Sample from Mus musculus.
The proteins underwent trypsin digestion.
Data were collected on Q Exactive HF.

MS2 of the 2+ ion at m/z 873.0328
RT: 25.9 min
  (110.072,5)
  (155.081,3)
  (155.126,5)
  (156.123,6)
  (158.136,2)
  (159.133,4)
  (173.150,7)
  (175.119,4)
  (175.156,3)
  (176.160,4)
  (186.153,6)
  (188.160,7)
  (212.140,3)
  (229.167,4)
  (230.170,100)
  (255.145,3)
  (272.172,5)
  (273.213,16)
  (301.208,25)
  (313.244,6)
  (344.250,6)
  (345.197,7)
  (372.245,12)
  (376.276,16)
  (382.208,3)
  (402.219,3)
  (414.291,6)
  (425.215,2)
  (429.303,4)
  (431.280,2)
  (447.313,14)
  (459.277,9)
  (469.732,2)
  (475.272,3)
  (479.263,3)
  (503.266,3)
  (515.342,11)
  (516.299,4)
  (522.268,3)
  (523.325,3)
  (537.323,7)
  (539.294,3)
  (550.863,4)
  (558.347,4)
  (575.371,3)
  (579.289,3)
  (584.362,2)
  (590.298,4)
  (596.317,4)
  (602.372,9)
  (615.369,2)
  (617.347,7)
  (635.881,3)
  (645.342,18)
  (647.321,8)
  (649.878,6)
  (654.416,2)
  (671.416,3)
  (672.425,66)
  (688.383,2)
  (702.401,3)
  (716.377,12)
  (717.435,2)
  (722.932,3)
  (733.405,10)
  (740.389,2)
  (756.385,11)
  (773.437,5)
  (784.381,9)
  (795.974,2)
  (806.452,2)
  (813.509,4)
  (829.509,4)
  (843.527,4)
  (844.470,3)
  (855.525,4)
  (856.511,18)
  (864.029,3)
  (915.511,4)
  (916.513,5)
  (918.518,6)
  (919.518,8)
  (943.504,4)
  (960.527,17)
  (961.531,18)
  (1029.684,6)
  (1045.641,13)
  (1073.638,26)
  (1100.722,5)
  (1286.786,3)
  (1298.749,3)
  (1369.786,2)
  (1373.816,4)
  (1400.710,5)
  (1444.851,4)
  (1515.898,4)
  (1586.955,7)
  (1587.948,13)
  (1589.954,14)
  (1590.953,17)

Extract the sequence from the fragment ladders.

Precursor m/z = 873.0328, charge = 2+, neutral mass = 1744.051 Da.

In the y series, reading runs from the C-terminus and begins at water plus a proton (19.018):
y1 376.276: +357.258 = K(+229.16)
y2 447.313: +71.037 = A
y3 575.371: +128.058 = Q
y4 672.425: +97.054 = P
y5 1029.684: +357.259 = K(+229.16)
y6 1100.722: +71.038 = A
y 1286.786: +186.064 = a gap, perhaps W, or A + D, or E + G
y 1373.816: +87.030 = S
y 1444.851: +71.035 = A
From the final y ion to the whole peptide (MH+): 300.21 = A with the terminal +229.16

The b ions, taken from the N-terminus, build up from a proton (1.007):
b1 301.208: +300.201 = A with the terminal +229.16
b2 372.245: +71.037 = A
b3 459.277: +87.032 = S
b4 516.299: +57.022 = G
b5 645.342: +129.043 = E
b6 716.377: +71.035 = A
b7 1073.638: +357.261 = K(+229.16)
b9 1298.749: +225.111 = a gap, perhaps P + Q
b10 1369.786: +71.037 = A
From the final b ion to the whole peptide (MH+ minus water): 357.26 = K(+229.16)

The peptide matched here is [TMT6plex]-AASGEAK[TMT6plex]PQAK[TMT6plex]; its mass is calculated as 1744.045 Da.

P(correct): 99%
Labelled peaks: [(230.170, "cleaved tag"), (273.213, "a1"), (301.208, "b1"), (344.250, "a2"), (372.245, "b2"), (376.276, "y1"), (429.303, "y2-18"), (431.280, "a3"), (447.313, "y2"), (459.277, "b3"), (515.342, "y5^2"), (516.299, "b4"), (537.323, "b7^2"), (550.863, "y6^2"), (558.347, "y3-17"), (575.371, "y3"), (615.369, "internal GEAK[TMT6plex]"), (617.347, "a5"), (645.342, "b5"), (649.878, "b9^2"), (654.416, "y4-18"), (672.425, "y4"), (688.383, "a6"), (716.377, "b6"), (722.932, "y10^2"), (864.029, "precursor-18^2"), (1029.684, "y5"), (1045.641, "a7"), (1073.638, "b7"), (1100.722, "y6"), (1286.786, "y8"), (1298.749, "b9"), (1369.786, "b10"), (1373.816, "y9"), (1444.851, "y10")]